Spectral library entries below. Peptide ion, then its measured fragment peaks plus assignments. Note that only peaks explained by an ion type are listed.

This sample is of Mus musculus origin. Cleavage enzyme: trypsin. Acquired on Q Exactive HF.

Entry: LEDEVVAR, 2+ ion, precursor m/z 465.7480
m/z 158.092 intensité 7 (y1-NH3), m/z 175.119 intensité 32 (y1), m/z 215.139 intensité 57 (a2), m/z 243.134 intensité 15 (b2)
m/z 245.076 intensité 7 (internal ED), m/z 246.156 intensité 9 (y2), m/z 328.197 intensité 4 (y3-NH3), m/z 344.144 intensité 11 (internal DEV)
m/z 345.224 intensité 12 (y3), m/z 444.291 intensité 22 (y4), m/z 555.326 intensité 8 (y5-H2O), m/z 573.334 intensité 25 (y5)
m/z 688.361 intensité 100 (y6), m/z 799.393 intensité 12 (y7-H2O), m/z 817.402 intensité 40 (y7)
Confidence in the match: high

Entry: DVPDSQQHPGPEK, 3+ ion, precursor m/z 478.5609
m/z 130.086 intensité 39 (y1-NH3), m/z 147.113 intensité 62 (y1), m/z 187.108 intensité 100 (y3²⁺), m/z 215.102 intensité 15 (b2)
m/z 373.207 intensité 10 (y3), m/z 381.175 intensité 8 (internal PGPE), m/z 430.229 intensité 15 (y4), m/z 504.248 intensité 18 (y9²⁺)
m/z 509.272 intensité 14 (y5-H2O), m/z 527.281 intensité 51 (y5), m/z 610.288 intensité 17 (y11²⁺), m/z 693.294 intensité 27 (internal PDSQQH)
m/z 1007.489 intensité 7 (y9)
Confidence in the match: high

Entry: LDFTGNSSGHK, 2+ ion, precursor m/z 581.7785
m/z 147.113 intensité 10 (y1), m/z 201.124 intensité 29 (a2), m/z 221.129 intensité 16 (internal FT-CO), m/z 229.118 intensité 49 (b2)
m/z 249.123 intensité 13 (internal FT), m/z 284.172 intensité 12 (y2), m/z 341.193 intensité 7 (y3), m/z 364.152 intensité 5 (internal DFT)
m/z 376.186 intensité 6 (b3), m/z 394.189 intensité 9 (y8²⁺), m/z 428.226 intensité 10 (y4), m/z 458.717 intensité 7 (y9-H2O²⁺)
m/z 467.724 intensité 9 (y9²⁺), m/z 515.258 intensité 14 (y5), m/z 629.300 intensité 16 (y6), m/z 668.309 intensité 12 (y7-H2O)
m/z 669.299 intensité 8 (y7-NH3), m/z 686.322 intensité 100 (y7), m/z 769.359 intensité 14 (y8-H2O), m/z 770.343 intensité 7 (y8-NH3)
m/z 787.370 intensité 93 (y8), m/z 916.427 intensité 5 (y9-H2O), m/z 917.420 intensité 9 (y9-NH3), m/z 934.438 intensité 45 (y9)
m/z 1031.453 intensité 7 (y10-H2O), m/z 1049.466 intensité 30 (y10)
Confidence in the match: high